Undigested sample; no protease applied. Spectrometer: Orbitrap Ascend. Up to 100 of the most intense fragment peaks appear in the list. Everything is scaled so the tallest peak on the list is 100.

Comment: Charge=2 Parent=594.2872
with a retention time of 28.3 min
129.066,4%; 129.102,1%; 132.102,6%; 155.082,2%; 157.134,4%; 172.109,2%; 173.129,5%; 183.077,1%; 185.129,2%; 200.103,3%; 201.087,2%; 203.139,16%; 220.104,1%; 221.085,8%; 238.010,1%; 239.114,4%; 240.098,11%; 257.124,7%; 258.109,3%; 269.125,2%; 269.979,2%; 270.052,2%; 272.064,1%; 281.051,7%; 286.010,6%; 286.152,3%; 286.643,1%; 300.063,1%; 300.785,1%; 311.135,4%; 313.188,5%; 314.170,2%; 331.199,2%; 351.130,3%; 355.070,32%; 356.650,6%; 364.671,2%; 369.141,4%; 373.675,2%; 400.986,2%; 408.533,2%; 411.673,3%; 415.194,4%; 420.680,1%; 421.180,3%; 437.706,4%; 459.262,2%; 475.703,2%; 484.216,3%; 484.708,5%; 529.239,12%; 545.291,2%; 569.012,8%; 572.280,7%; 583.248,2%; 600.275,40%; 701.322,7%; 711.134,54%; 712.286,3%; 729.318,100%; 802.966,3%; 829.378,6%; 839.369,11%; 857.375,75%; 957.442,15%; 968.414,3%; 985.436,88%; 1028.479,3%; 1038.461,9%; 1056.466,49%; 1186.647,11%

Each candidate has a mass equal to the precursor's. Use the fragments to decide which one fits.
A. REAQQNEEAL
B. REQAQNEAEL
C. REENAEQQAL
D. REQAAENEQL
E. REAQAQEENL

Answer: C

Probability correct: 0.99
Fragment matches:
m/z 132.102: y1+ +L
m/z 203.139: y2+ +A
m/z 331.199: y3+ +Q
m/z 459.262: y4+ +Q
m/z 286.152: b2+ +RE
m/z 415.194: b3+ +E
m/z 529.239: b4+ +N
m/z 600.275: b5+ +A
m/z 729.318: b6+ +E
m/z 857.375: b7+ +Q
m/z 985.436: b8+ +Q
m/z 1056.466: b9+ +A
m/z 185.129: y2-H2O+
m/z 313.188: y3-H2O+
m/z 314.170: y3-NH3+
m/z 269.125: b2-NH3+
m/z 583.248: b5-NH3+
m/z 712.286: b6-NH3+
m/z 356.650: b6-NH3++
m/z 839.369: b7-H2O+
m/z 420.680: b7-NH3++
m/z 968.414: b8-NH3+
m/z 484.216: b8-H2O++
m/z 484.708: b8-NH3++
m/z 1038.461: b9-H2O+
m/z 572.280: a5+
m/z 701.322: a6+
m/z 829.378: a7+
m/z 957.442: a8+
m/z 1028.479: a9+
m/z 172.109: internal-QA-CO
m/z 183.077: internal-AE-H2O
m/z 200.103: internal-QA
m/z 201.087: internal-AE
m/z 240.098: internal-EQ-H2O
m/z 257.124: internal-QQ
m/z 258.109: internal-EQ